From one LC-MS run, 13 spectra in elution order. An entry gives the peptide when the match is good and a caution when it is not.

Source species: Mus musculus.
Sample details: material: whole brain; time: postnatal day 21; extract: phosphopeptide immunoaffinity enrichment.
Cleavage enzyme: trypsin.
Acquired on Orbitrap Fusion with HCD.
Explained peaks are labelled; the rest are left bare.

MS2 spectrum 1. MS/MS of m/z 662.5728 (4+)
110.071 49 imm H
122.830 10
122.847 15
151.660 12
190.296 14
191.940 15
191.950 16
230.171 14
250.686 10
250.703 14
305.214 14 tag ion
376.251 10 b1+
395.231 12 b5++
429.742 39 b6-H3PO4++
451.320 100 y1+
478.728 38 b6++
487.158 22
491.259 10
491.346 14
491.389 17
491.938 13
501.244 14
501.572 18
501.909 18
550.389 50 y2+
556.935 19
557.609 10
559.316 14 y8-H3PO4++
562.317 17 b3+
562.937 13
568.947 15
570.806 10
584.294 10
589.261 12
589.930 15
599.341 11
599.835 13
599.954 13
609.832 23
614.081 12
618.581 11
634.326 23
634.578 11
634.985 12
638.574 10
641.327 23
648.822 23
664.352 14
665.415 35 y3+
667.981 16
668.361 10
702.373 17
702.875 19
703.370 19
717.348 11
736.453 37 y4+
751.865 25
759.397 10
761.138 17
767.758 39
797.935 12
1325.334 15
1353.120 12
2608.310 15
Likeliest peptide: (+304.21)-AGEARS(+79.97)PLEHS(+79.97)PSQADVK(+304.21) [fairly confident]; or (+304.21)-AGEARS(+79.97)PLEHSPS(+79.97)QADVK(+304.21) [doubtful]
PTMs: a TMTpro tag on the N-terminus, phosphorylation on S6, phosphorylation on S11 and a TMTpro tag on K18
Chemical formula: C94[13C]14H179N27[15N]4O41P2
Monoisotopic mass: 2646.2701 Da
Matched intensity: 34%
Observed mass: 2646.262 Da

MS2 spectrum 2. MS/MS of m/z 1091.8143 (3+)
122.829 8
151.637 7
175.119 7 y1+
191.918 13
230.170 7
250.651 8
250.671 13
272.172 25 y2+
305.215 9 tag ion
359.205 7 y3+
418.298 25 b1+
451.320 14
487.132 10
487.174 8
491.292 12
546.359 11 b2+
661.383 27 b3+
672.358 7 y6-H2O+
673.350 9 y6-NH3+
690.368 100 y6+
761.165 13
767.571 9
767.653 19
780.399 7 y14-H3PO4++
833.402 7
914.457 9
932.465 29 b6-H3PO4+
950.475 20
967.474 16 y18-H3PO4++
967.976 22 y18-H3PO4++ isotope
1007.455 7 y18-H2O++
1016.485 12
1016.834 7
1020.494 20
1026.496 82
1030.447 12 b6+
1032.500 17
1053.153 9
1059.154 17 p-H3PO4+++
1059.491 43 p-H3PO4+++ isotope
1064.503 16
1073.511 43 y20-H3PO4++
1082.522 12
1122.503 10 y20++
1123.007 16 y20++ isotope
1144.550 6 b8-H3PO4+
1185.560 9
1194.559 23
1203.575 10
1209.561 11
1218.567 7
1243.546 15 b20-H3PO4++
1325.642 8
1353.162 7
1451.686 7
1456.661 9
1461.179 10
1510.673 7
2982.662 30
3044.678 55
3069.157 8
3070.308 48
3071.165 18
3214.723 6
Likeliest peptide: (+304.21)-LQDS(+79.97)SDPDTGSEEEVSSRLS(+79.97)PPHSPR [tentative]; or (+304.21)-LQDSS(+79.97)DPDTGSEEEVSSRLS(+79.97)PPHSPR [doubtful]
Observed mass: 3272.421 Da

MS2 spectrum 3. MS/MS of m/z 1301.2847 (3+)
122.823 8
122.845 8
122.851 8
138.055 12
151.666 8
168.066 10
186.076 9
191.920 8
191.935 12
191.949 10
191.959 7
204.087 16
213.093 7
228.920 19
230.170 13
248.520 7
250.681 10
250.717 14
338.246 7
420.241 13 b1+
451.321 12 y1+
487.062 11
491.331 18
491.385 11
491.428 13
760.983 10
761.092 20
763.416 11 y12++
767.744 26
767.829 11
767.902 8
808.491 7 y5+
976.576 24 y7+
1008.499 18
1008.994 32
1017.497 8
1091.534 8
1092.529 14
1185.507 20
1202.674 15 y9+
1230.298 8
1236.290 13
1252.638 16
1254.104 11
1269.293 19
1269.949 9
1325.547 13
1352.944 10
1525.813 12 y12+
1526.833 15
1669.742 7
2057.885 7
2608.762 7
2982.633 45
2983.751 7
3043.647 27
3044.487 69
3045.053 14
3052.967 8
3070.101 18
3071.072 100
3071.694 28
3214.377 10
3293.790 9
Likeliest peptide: (+304.21)-DSS(+79.97)C(+57.02)QTSNSVEK(+304.21)TPS(+79.97)PPEPEPAGTAQK(+304.21) [doubtful]; or (+304.21)-DS(+79.97)SC(+57.02)QTSNSVEK(+304.21)TPS(+79.97)PPEPEPAGTAQK(+304.21) [doubtful]; or (+304.21)-DSSC(+57.02)QT(+79.97)SNSVEK(+304.21)TPS(+79.97)PPEPEPAGTAQK(+304.21) [doubtful]
Observed mass: 3900.832 Da

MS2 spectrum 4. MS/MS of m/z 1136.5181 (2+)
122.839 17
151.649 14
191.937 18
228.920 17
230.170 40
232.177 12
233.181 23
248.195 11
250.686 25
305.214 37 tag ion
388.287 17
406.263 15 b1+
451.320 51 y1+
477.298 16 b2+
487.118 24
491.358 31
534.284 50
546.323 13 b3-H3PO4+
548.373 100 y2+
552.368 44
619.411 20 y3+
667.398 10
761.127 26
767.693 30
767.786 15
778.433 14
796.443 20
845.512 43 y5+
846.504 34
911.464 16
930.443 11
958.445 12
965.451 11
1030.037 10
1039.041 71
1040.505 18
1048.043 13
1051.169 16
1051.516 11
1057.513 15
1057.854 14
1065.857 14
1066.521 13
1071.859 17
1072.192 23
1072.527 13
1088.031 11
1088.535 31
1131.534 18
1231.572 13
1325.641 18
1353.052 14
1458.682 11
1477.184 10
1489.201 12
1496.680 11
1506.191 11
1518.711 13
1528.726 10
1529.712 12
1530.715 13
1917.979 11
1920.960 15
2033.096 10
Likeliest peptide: (+304.21)-TAS(+79.97)EGSEAET(+79.97)PEAPK(+304.21) [tentative]; or (+304.21)-TAS(+79.97)EGS(+79.97)EAETPEAPK(+304.21) [doubtful]
Observed mass: 2271.022 Da

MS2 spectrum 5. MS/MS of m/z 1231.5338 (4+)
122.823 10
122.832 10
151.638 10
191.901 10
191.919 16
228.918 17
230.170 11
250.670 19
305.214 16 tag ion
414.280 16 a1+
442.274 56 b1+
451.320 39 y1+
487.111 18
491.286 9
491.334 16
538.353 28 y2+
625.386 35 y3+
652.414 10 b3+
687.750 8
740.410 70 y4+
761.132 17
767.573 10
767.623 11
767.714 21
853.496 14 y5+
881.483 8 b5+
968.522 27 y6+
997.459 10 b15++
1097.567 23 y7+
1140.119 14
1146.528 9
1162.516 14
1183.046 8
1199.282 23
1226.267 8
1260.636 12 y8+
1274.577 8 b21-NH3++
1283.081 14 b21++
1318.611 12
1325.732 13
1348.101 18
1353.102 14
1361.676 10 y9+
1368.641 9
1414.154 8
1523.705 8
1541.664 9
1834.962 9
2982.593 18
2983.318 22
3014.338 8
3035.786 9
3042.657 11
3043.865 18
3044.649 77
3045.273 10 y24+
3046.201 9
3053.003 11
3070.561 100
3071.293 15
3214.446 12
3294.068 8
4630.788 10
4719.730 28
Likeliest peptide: (+304.21)-HPINDENQDGVMHSDGTGNLEEEQES(+79.97)EGETYEDIDSSK(+304.21) [fairly confident]
PTMs: a TMTpro tag on the N-terminus, phosphorylation on S26 and a TMTpro tag on K38
Chemical formula: C186[13C]14H307N50[15N]4O86PS
Monoisotopic mass: 4922.1119 Da
Matched intensity: 35%
Observed mass: 4922.106 Da

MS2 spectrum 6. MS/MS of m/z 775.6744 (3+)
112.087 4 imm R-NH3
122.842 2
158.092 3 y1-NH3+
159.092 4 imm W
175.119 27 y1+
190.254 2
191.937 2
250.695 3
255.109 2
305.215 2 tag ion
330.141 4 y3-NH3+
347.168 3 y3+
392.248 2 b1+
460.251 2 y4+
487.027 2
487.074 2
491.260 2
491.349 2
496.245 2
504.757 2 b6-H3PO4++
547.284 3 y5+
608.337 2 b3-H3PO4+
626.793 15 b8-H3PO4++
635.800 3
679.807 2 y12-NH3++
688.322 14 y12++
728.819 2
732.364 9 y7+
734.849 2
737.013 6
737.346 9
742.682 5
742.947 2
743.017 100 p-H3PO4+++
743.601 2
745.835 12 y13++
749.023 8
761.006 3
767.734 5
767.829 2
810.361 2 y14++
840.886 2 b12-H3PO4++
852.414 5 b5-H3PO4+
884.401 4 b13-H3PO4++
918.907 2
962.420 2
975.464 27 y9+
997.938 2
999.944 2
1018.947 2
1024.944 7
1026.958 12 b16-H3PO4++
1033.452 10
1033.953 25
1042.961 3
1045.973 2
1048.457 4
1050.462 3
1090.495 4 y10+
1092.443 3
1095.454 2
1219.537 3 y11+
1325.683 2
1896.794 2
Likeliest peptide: (+304.21)-SFS(+79.97)EDREDGWGQSLGDR [fairly confident]; or (+304.21)-S(+79.97)FSEDREDGWGQSLGDR [doubtful]
PTMs: a TMTpro tag on the N-terminus and phosphorylation on S3
Chemical formula: C88[13C]7H143N26[15N]2O38P
Monoisotopic mass: 2324.0031 Da
Matched intensity: 66%
Observed mass: 2324.001 Da

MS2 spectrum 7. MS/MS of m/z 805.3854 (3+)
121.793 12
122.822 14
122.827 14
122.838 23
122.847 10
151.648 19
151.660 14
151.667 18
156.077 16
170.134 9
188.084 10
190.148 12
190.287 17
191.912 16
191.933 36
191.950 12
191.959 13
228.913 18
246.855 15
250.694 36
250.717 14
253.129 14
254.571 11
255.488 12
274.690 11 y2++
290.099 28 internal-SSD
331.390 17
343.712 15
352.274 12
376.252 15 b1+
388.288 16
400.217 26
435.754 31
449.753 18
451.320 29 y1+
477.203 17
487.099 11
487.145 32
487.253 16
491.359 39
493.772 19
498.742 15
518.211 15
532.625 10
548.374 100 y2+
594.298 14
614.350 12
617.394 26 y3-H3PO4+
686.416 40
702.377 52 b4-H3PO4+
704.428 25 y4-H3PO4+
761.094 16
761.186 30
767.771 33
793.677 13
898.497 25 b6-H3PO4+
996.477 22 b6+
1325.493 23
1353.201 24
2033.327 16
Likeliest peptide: (+304.21)-AEQS(+79.97)PVSSDVEVSS(+79.97)PK(+304.21) [fairly confident]
PTMs: a TMTpro tag on the N-terminus, phosphorylation on S4, phosphorylation on S14 and a TMTpro tag on K16
Chemical formula: C84[13C]14H164N20[15N]4O41P2
Monoisotopic mass: 2413.1312 Da
Matched intensity: 27%
Observed mass: 2413.134 Da

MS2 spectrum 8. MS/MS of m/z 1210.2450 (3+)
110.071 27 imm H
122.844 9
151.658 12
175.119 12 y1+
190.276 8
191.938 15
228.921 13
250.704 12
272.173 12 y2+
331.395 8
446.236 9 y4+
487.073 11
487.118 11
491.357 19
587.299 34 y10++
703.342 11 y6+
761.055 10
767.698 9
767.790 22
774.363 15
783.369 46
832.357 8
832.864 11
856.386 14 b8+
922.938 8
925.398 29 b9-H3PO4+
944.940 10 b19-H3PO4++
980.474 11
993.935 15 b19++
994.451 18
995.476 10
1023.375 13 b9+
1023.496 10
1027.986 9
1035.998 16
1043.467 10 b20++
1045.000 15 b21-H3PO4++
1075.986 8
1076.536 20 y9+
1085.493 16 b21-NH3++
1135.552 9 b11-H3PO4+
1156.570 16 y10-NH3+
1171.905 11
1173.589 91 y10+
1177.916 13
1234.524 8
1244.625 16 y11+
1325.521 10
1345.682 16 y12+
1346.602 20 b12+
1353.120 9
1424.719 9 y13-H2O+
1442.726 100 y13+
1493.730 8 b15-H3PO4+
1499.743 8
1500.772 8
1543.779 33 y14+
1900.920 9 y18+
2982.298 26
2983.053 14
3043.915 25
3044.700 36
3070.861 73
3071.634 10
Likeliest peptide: (+42.01)-AADGVDERS(+79.97)PLLSASHSGNVTPTAPPYLQESSPR [confident]
PTMs: acetylation on the N-terminus and phosphorylation on S9
Chemical formula: C151H239N44O58P
Monoisotopic mass: 3627.6842 Da
Matched intensity: 50%
Observed mass: 3627.713 Da

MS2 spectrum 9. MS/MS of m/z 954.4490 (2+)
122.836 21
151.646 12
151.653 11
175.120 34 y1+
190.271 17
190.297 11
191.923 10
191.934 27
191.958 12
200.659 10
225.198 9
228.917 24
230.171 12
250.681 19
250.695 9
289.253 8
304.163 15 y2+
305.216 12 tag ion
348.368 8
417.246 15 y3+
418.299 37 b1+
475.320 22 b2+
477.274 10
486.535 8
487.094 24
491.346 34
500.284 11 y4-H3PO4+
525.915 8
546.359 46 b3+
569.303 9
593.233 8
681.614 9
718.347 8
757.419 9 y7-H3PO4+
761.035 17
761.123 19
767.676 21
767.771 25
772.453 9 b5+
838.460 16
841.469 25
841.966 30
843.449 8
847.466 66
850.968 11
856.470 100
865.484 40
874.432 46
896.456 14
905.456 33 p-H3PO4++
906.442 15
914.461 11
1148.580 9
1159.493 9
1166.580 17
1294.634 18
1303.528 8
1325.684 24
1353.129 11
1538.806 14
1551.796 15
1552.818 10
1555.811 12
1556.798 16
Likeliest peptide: (+304.21)-LGAPENS(+79.97)GIST(+79.97)LER [fairly confident]; or (+304.21)-LGAPENS(+79.97)GIS(+79.97)TLER [doubtful]
PTMs: a TMTpro tag on the N-terminus, phosphorylation on S7 and phosphorylation on T11
Chemical formula: C68[13C]7H129N19[15N]2O32P2
Monoisotopic mass: 1906.8763 Da
Matched intensity: 20%
Observed mass: 1906.883 Da

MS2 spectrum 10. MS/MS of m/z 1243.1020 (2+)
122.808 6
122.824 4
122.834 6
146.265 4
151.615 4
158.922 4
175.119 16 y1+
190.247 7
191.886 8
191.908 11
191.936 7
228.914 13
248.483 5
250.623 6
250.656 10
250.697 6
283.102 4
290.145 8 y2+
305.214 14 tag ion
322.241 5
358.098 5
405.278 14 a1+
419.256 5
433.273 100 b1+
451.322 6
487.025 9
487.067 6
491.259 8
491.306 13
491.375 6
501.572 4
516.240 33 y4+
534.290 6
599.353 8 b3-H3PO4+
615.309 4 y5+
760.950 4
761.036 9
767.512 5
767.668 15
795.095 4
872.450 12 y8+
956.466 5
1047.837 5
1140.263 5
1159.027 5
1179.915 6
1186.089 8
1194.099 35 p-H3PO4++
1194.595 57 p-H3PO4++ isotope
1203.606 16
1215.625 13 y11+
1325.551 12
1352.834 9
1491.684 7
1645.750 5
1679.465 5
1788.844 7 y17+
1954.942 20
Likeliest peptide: (+304.21)-QPS(+79.97)GAGLC(+57.02)DITEGTVVPEDR [fairly confident]
PTMs: a TMTpro tag on the N-terminus, phosphorylation on S3 and carbamidomethylation on C8
Chemical formula: C94[13C]7H167N26[15N]2O40PS
Monoisotopic mass: 2484.1528 Da
Matched intensity: 50%
Observed mass: 2484.189 Da

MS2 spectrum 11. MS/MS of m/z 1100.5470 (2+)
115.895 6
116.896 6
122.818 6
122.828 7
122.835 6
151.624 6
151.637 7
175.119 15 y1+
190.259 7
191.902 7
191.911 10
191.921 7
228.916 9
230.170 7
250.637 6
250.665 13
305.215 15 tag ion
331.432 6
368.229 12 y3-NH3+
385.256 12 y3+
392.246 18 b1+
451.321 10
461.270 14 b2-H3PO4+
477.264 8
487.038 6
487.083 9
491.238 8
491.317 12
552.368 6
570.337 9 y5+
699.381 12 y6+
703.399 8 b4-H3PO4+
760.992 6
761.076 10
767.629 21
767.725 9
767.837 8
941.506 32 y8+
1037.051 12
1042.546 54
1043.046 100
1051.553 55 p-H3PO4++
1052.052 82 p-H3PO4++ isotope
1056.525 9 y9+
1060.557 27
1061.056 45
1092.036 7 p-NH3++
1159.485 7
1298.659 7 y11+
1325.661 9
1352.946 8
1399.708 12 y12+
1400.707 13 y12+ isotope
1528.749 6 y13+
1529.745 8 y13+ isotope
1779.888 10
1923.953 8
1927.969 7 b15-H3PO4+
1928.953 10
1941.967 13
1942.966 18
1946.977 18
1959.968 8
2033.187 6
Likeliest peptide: (+304.21)-SS(+79.97)LETLEDIEENAPLR [fairly confident]
PTMs: a TMTpro tag on the N-terminus and phosphorylation on S2
Chemical formula: C84[13C]7H152N21[15N]2O37P
Monoisotopic mass: 2199.0633 Da
Matched intensity: 38%
Observed mass: 2199.079 Da

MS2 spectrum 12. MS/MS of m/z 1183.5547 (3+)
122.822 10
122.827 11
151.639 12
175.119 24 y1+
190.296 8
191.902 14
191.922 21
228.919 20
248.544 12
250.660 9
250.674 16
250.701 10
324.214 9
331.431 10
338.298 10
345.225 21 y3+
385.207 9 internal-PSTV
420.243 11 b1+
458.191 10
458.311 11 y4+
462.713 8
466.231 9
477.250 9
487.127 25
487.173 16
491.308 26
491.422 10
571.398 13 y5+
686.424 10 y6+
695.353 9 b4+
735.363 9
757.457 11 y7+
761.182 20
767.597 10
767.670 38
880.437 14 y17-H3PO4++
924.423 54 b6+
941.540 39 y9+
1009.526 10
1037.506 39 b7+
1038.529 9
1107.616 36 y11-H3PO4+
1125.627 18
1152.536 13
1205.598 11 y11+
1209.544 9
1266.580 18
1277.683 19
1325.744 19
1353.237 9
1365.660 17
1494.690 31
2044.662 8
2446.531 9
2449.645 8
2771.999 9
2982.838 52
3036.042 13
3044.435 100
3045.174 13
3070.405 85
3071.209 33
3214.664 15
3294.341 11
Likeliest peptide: (+304.21)-DTSSNDINGGVEPTPSTVST(+79.97)PS(+79.97)PSADLLGLR [tentative]; or (+304.21)-DTSSNDINGGVEPTPSTVS(+79.97)TPS(+79.97)PSADLLGLR [doubtful]; or (+304.21)-DTSSNDINGGVEPTPS(+79.97)TVSTPS(+79.97)PSADLLGLR [doubtful]; or (+304.21)-DTSSNDINGGVEPTPST(+79.97)VSTPS(+79.97)PSADLLGLR [doubtful]
Observed mass: 3547.642 Da

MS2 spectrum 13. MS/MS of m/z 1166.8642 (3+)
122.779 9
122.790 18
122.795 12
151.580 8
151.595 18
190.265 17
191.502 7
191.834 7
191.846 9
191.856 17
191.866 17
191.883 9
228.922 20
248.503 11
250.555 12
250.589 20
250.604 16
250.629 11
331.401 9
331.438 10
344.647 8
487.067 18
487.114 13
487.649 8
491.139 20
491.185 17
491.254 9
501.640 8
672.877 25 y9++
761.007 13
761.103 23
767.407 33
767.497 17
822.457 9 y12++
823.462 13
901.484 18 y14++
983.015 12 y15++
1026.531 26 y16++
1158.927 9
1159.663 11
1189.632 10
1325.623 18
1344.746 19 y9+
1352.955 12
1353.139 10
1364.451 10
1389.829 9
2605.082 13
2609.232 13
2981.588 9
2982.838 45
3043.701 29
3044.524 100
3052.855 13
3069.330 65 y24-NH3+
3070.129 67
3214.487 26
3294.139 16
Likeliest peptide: (+42.01)-AALDS(+79.97)DS(+79.97)DEDLISYGTGLEPLDEGERPK(+304.21) [tentative]
Observed mass: 3497.571 Da